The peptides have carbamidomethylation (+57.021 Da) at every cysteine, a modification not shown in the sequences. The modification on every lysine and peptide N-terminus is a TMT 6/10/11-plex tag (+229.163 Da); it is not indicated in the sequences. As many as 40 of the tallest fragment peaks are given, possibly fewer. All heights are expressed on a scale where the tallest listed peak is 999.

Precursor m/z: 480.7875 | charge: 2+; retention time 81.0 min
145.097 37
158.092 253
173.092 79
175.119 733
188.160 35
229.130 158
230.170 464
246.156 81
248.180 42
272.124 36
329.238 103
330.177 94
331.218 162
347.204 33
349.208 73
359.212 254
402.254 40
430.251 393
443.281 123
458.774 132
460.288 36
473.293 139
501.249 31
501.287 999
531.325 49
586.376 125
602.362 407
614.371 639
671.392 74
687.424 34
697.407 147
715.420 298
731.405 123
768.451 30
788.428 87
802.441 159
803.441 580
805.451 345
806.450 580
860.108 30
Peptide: EAALTAR
Estimated confidence: 0.99
PTMs: only the fixed ones | Chemical formula: C38[13C]4H74N11[15N]O13 | Calculated monoisotopic mass: 959.5603 Da | Precursor mass error: +0.2 ppm | Matched intensity: 69% | Bonds covered: 6 of 6 | Protein match: Complement component C1q receptor (CD93, Q9NPY3) | Protein positions: 83-89 | Organism: Homo sapiens | Order taken from the database: none
Ions assigned: 145.097 is int(TA-CO) | 158.092 is y1-NH3+ | 173.092 is int(TA) | 175.119 is y1+ | 229.130 is y2-NH3+ | 230.170 is intact tag | 246.156 is y2+ | 330.177 is y3-NH3+ | 331.218 is a1+ | 347.204 is y3+ | 359.212 is b1+ | 402.254 is a2+ | 430.251 is b2+ | 460.288 is y4+ | 473.293 is a3+ | 501.287 is b3+ | 531.325 is y5+ | 586.376 is a4+ | 602.362 is y6+ | 614.371 is b4+ | 687.424 is a5+ | 697.407 is b5-H2O+ | 715.420 is b5+ | 768.451 is b6-H2O+

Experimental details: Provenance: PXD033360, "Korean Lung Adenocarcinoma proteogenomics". The specimen is from Homo sapiens. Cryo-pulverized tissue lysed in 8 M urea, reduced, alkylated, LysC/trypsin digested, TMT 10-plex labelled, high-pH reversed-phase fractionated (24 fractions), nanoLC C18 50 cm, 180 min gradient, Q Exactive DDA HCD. Experimental condition: material: lung tissue; clinical group: never-smoker lung adenocarcinoma without EGFR or ALK alteration; extract: tryptic peptides, high-pH reversed-phase fraction, global proteome; fraction: 3. The sample was digested using trypsin. Acquisition: HCD on Q Exactive.